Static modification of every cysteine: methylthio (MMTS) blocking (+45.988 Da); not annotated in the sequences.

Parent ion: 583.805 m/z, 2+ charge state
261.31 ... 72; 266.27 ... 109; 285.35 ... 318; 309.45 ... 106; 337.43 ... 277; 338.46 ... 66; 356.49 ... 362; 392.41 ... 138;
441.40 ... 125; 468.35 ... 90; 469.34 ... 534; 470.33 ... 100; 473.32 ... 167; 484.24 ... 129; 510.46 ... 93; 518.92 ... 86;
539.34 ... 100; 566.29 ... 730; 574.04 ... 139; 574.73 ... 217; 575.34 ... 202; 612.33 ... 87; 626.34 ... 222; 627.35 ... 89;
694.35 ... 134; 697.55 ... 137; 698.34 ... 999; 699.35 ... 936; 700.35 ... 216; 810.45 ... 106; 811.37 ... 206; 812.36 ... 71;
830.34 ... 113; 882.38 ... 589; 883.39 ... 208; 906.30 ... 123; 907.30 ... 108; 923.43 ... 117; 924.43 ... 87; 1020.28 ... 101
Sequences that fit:
#1 FHAIPQPDNK, highly likely
Chemical formula: C53H79N15O15; Monoisotopic mass: 1165.5880 Da; Bond coverage: 8 of 9; From protein: Glutamine synthetase (BEMITA_LOCUS6717, A0A7S5HG41); Species: Bemisia tabaci
Fragment assignments:
261.31 → y2
285.35 → b2
469.34 → b4
470.33 → b4 M+1
473.32 → y4
510.46 → y9²⁺
566.29 → b5
574.73 → prec-H2O²⁺
694.35 → b6
698.34 → y6
811.37 → y7
812.36 → y7 M+1
882.38 → y8
883.39 → y8 M+1
906.30 → b8
1020.28 → b9

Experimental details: Taxon: Bemisia tabaci. Experimental condition: material: whole adult insects; medium: cotton seedlings. Proteolysis: trypsin. Instrument used: LTQ Orbitrap Velos. MS2 resolution: low (0.5 m/z tolerance).